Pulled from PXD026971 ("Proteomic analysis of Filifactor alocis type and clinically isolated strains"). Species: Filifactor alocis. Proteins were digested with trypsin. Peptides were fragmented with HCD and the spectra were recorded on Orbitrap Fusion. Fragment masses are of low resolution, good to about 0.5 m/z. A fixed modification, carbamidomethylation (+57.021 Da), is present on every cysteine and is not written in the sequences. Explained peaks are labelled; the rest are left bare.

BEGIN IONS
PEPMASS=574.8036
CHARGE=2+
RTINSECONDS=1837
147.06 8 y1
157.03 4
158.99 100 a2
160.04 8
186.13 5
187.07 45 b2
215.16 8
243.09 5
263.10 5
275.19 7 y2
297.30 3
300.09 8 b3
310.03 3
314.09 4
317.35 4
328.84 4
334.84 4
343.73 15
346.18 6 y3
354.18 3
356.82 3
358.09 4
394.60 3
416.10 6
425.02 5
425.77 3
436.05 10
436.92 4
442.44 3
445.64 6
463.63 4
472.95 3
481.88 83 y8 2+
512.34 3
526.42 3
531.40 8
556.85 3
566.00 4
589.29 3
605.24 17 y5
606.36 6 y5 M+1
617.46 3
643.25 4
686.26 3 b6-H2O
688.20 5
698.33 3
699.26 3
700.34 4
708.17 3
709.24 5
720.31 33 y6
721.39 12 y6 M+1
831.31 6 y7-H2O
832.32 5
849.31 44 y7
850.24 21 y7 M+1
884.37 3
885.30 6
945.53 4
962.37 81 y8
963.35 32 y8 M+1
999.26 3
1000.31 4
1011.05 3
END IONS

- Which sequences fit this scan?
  {"SVLEDCVAKK": 0.99}

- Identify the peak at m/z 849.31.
  m/z 849.31 is assigned as y7, that is, the last 7 residues (EDCVAKK), charge 1+.

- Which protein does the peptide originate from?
  CoA binding domain protein (HMPREF0389_00226, D6GRM0), residues 92 to 101.

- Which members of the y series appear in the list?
  y1, y2, y3, y5, y6, y7 and y8.

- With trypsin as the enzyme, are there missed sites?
  1 missed, following K9.